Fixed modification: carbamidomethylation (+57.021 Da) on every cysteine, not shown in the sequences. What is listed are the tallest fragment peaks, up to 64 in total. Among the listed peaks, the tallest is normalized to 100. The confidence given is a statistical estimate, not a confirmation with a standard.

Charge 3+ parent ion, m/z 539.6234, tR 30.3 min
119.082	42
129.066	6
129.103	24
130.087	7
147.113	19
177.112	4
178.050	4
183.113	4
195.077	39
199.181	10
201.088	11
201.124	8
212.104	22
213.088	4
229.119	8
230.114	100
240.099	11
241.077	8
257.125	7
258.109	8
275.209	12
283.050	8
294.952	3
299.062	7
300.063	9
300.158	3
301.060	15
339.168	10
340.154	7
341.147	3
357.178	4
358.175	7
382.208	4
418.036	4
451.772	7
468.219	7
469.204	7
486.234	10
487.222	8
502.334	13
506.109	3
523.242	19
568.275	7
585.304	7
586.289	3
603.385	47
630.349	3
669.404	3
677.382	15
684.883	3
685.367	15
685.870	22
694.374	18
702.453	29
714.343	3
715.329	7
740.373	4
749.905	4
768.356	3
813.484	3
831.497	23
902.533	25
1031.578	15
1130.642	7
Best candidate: TQQQ[Deamidated]VEAEVTNIKK
P(correct): 0.95
PTMs: deamidation on Q4 | Mass error: +4.1 ppm | Explained intensity: 66% | Cleavages seen: 11 of 13 | Protein match: COP9 signalosome complex subunit 7b (COPS7B, Q9H9Q2) | Position in protein: 205-218 | Taxon: Homo sapiens | Observed mass: 1615.848 Da | Stretches of unproven order: T1-Q2, N11-I12
Marked peaks: {"129.103": "y1-H2O", "130.087": "y1-NH3", "147.113": "y1", "183.113": "int VT-H2O", "201.088": "int EA", "201.124": "int VT", "212.104": "b2-H2O", "213.088": "b2-NH3", "229.119": "int Q[Deamidated]V", "230.114": "b2", "257.125": "int QQ", "258.109": "int QQ[Deamidated]", "275.209": "y2", "300.158": "int VEA", "341.147": "b3-NH3", "357.178": "int QQ[Deamidated]V", "358.175": "b3", "451.772": "y8(2+)", "469.204": "b4-H2O", "487.222": "b4", "502.334": "y4", "568.275": "b5-H2O", "586.289": "b5", "603.385": "y5", "630.349": "y11(2+)", "685.367": "y12-H2O(2+)", "685.870": "y12-NH3(2+)", "694.374": "y12(2+)", "702.453": "y6", "715.329": "b6", "768.356": "b7-H2O", "813.484": "y7-H2O", "831.497": "y7", "902.533": "y8", "1031.578": "y9", "1130.642": "y10"}

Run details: Sample origin: Homo sapiens. Digest: trypsin. The data were collected using HCD fragmentation.